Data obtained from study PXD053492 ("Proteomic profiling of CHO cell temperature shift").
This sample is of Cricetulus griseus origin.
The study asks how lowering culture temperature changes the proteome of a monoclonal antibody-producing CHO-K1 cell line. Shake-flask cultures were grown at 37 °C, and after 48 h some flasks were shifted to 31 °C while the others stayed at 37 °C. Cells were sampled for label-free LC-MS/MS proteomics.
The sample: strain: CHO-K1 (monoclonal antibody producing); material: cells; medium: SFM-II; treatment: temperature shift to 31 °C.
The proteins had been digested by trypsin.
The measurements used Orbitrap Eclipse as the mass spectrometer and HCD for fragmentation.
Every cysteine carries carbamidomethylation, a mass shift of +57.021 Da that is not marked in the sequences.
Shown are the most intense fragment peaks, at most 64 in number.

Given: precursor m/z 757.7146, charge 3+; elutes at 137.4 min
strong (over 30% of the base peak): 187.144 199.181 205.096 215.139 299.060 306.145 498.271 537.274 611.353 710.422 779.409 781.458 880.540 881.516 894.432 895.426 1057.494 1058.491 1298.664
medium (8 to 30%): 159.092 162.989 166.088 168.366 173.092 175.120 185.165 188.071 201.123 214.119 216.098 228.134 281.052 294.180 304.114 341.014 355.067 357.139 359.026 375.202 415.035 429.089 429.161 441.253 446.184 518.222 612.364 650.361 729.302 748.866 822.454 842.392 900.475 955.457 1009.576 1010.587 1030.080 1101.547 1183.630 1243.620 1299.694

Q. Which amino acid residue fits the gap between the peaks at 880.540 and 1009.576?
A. Difference 129.036, in line with glutamate (E) (residue mass 129.043).

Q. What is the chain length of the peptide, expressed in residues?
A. A total of 22 residues.

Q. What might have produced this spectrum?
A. SDTAAAETLIDSSEVAVIGFFK
How sure: very strong
Next best: -

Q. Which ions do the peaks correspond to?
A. y2 294.180, y3 441.253, y4 498.271, y5 611.353, y6 710.422, y7 781.458, y8 880.540, y9 1009.576, y11 1183.630, y12 1298.664, b3 304.114, b5 446.184, b4-H2O 357.139, b8-H2O 729.302, b9-H2O 842.392, b10-H2O 955.457, int(AAA) 214.119, y9 isotope 1010.587

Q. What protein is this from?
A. Protein disulfide-isomerase (P4HB, Q8R4U2), residues 143 to 164 (shared; other genes: 2).

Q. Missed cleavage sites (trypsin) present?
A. None.

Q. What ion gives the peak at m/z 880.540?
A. That's y8 at m/z 880.540, in other words the last 8 residues (VAVIGFFK), charge 1+.

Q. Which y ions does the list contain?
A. y2, y3, y4, y5, y6, y7, y8, y9, y11 and y12.